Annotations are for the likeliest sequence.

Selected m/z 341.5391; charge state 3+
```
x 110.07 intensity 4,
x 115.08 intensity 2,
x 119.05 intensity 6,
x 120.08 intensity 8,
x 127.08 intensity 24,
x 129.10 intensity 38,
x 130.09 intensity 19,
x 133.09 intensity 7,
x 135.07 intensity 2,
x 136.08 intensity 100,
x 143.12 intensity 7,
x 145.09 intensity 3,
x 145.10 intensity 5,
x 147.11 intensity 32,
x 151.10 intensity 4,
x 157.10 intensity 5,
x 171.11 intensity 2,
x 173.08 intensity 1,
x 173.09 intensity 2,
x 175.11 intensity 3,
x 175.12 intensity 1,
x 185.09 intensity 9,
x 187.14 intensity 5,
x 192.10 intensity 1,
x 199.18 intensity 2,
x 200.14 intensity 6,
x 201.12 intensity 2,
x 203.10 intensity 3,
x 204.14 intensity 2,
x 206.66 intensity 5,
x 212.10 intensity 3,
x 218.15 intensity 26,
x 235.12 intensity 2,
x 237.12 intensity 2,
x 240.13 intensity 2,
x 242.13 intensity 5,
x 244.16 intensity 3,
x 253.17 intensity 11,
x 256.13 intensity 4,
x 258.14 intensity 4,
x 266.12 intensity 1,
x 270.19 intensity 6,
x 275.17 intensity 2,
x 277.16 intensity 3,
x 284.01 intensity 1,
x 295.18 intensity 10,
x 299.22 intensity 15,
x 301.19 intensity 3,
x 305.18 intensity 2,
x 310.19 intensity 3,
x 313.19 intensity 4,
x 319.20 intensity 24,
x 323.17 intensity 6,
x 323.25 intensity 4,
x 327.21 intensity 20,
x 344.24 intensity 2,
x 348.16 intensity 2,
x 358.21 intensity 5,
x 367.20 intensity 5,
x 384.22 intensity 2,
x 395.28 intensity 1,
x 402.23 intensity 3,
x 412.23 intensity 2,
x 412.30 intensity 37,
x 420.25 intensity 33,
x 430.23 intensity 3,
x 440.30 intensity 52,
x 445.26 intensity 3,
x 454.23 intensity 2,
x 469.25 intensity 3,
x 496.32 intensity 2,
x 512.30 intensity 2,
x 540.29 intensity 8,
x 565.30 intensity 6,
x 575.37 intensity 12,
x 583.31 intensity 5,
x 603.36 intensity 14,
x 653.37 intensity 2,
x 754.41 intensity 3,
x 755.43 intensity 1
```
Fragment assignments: 129.10 y_1-H2O+ | 130.09 y_1-NH3+ | 136.08 imm Y | 143.12 internal-GL-CO | 145.10 internal-TA-CO | 147.11 y_1+ | 151.10 y_3-H2O++ | 171.11 internal-GL | 173.09 internal-TA | 175.11 internal-TT-CO | 185.09 internal-TT-H2O | 200.14 y_2-H2O+ | 201.12 y_2-NH3+ | 203.10 internal-TT | 218.15 y_2+ | 253.17 b_2-NH3+ | 270.19 b_2+ | 299.22 a_3+ | 301.19 y_3-H2O+ | 310.19 b_3-NH3+ | 319.20 y_3+ | 327.21 b_3+ | 402.23 y_4-H2O+ | 412.30 a_4+ | 420.25 y_4+ | 440.30 b_4+ | 565.30 y_5-H2O+ | 575.37 a_5+ | 583.31 y_5+ | 603.36 b_5+
Top hit: LRGLYTTAK, probability 0.99
Modifications: none
Formula: C46H79N13O13
Precursor error: +3.4 ppm
Matched intensity: 73%
Cleavages seen: 7 of 8

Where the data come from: Organism of origin: Homo sapiens. Recorded for this sample: strain: HEK293T; material: cells; method: Q Exactive, data-dependent MS/MS. Enzyme used for proteolysis: trypsin. Method used for fragmentation: HCD.